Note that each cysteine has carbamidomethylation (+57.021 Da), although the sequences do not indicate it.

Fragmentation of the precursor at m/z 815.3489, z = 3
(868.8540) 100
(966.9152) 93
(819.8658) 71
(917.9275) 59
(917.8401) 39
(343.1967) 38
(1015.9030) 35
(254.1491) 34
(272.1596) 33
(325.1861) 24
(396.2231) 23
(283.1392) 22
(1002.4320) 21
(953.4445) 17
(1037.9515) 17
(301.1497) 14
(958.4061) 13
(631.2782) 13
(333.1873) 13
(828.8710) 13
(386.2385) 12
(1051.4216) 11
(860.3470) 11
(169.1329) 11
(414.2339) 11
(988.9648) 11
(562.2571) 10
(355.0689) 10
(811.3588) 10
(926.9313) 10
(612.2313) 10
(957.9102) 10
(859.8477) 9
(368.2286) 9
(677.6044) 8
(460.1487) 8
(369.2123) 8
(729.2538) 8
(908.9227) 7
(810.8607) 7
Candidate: not identified

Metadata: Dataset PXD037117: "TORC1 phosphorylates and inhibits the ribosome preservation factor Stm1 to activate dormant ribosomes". Species listed for the study: Saccharomyces cerevisiae and Homo sapiens. Sample conditions: extract: phosphopeptides (Fe(III)-IMAC enrichment). Mass spectrometer used: Orbitrap Fusion Lumos.